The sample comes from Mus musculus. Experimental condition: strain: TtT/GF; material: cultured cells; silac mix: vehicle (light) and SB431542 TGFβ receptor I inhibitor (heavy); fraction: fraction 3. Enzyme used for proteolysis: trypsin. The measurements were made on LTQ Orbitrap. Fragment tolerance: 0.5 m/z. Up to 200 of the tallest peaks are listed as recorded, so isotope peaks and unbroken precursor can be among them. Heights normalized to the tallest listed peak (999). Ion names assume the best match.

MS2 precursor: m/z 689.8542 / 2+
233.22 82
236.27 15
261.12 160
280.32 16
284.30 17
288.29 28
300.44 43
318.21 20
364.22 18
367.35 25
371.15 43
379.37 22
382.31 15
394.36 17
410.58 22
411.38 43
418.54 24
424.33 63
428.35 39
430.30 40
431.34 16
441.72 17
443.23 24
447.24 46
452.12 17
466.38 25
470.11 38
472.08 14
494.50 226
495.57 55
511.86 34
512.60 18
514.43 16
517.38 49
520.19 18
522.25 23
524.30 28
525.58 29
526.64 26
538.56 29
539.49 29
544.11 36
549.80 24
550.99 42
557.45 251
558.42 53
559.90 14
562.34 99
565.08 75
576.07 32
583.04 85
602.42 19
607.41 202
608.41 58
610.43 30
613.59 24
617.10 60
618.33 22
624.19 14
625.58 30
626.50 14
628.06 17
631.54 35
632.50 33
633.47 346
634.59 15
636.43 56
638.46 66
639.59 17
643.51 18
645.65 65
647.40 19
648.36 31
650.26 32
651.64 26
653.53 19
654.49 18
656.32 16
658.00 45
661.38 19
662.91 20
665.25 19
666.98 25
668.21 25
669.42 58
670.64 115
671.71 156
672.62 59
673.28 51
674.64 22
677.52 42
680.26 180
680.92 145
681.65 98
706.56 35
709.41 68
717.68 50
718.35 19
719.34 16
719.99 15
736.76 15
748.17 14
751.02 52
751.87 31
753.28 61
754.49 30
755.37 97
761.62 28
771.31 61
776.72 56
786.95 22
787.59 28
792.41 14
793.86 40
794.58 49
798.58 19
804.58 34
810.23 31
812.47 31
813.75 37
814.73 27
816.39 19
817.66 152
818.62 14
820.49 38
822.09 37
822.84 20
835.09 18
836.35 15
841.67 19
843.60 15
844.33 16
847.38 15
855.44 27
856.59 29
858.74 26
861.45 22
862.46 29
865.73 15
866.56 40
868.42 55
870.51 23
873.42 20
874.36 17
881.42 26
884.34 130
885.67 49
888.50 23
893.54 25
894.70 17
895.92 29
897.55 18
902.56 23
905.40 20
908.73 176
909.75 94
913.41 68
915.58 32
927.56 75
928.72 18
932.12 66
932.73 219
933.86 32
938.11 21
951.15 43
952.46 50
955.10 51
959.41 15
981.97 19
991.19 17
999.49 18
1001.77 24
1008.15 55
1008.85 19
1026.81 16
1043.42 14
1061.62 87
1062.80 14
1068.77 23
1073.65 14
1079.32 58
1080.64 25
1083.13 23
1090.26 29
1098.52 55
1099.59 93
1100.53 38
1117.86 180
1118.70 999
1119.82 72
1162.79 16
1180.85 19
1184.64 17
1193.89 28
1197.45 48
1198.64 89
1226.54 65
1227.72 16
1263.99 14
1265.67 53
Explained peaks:
- 428.35: y3 +QFK(+6.02)
- 557.45: y4 +E
- 670.64: y5 +I
- 817.66: y6 +F
- 932.73: y7 +D
- 1061.62: y8 +E
- 1118.70: y9 +G
- 1265.67: y10 +F
- 633.47: y10²⁺
- 261.12: b2 +IF
- 562.34: b5 +GED
- 709.41: b6 +F
- 804.58: b7-H2O
- 233.22: a2
- 1198.64: a10
- 680.92: precursor-H2O²⁺
- 558.42: y4 isotope
- 818.62: y6 isotope
- 933.86: y7 isotope
- 1062.80: y8 isotope
- 1119.82: y9 isotope
Best candidate: IFGEDFIEQFK(+6.02) (prob. 99%)
Modifications: a heavy SILAC label on K11
Formula: C60[13C]6H93N13O19
Mass error: +1.9 ppm
Bond coverage: 8 of 10
Protein: Heat shock 70 kDa protein 12A (Hspa12a, Q8K0U4)
Species: Mus musculus